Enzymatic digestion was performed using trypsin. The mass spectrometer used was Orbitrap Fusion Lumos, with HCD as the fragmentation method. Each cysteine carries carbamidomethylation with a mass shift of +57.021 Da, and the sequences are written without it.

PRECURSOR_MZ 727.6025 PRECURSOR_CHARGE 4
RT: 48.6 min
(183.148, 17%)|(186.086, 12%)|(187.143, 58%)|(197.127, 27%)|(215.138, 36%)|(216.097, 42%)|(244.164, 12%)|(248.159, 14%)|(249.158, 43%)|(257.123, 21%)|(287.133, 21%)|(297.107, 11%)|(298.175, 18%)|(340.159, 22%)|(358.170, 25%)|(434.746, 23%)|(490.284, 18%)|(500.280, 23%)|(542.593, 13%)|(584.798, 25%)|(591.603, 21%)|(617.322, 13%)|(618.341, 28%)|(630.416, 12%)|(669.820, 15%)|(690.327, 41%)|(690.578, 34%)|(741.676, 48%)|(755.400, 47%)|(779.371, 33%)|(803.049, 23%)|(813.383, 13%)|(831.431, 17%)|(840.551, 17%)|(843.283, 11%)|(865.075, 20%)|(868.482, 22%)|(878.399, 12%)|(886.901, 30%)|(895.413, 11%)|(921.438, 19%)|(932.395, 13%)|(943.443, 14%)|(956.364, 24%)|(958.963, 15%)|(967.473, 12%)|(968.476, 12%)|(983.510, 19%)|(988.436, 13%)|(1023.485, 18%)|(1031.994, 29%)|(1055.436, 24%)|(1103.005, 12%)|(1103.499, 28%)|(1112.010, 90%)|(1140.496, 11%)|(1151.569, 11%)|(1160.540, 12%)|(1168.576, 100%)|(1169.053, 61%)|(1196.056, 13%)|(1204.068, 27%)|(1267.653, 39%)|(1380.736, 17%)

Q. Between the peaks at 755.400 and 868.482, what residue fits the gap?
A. Observed difference: 113.082. Matching residue: leucine or isoleucine (L/I). Residue mass: 113.084.

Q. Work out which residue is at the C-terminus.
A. Lysine, symbol K.

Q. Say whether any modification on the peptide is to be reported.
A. None.

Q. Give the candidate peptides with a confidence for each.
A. LTTGGAAICEQCHQLVGQDLHQELTK [99%]

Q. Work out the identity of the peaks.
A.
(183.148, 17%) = ?|(186.086, 12%) = int(GQ)|(187.143, 58%) = a2+|(197.127, 27%) = b2-H2O+|(215.138, 36%) = b2+|(216.097, 42%) = int(TGG)|(244.164, 12%) = ?|(248.159, 14%) = y2+|(249.158, 43%) = ?|(257.123, 21%) = int(GGAA)|(287.133, 21%) = int(TGGA)|(297.107, 11%) = ?|(298.175, 18%) = b3-H2O+|(340.159, 22%) = ?|(358.170, 25%) = ?|(434.746, 23%) = y7++|(490.284, 18%) = y4+|(500.280, 23%) = ?|(542.593, 13%) = ?|(584.798, 25%) = y10++|(591.603, 21%) = ?|(617.322, 13%) = ?|(618.341, 28%) = y5+|(630.416, 12%) = ?|(669.820, 15%) = ?|(690.327, 41%) = ?|(690.578, 34%) = ?|(741.676, 48%) = y18+++|(755.400, 47%) = y6+|(779.371, 33%) = y19+++|(803.049, 23%) = y20+++|(813.383, 13%) = ?|(831.431, 17%) = ?|(840.551, 17%) = ?|(843.283, 11%) = ?|(865.075, 20%) = ?|(868.482, 22%) = y7+|(878.399, 12%) = ?|(886.901, 30%) = ?|(895.413, 11%) = ?|(921.438, 19%) = ?|(932.395, 13%) = ?|(943.443, 14%) = ?|(956.364, 24%) = ?|(958.963, 15%) = y16-NH3++|(967.473, 12%) = y16++|(968.476, 12%) = ?|(983.510, 19%) = y8+|(988.436, 13%) = ?|(1023.485, 18%) = y17-NH3++|(1031.994, 29%) = y17++|(1055.436, 24%) = ?|(1103.005, 12%) = y18-H2O++|(1103.499, 28%) = y18-NH3++|(1112.010, 90%) = y18++|(1140.496, 11%) = ?|(1151.569, 11%) = y10-NH3+|(1160.540, 12%) = ?|(1168.576, 100%) = ?|(1169.053, 61%) = ?|(1196.056, 13%) = ?|(1204.068, 27%) = y20++|(1267.653, 39%) = y11+|(1380.736, 17%) = y12+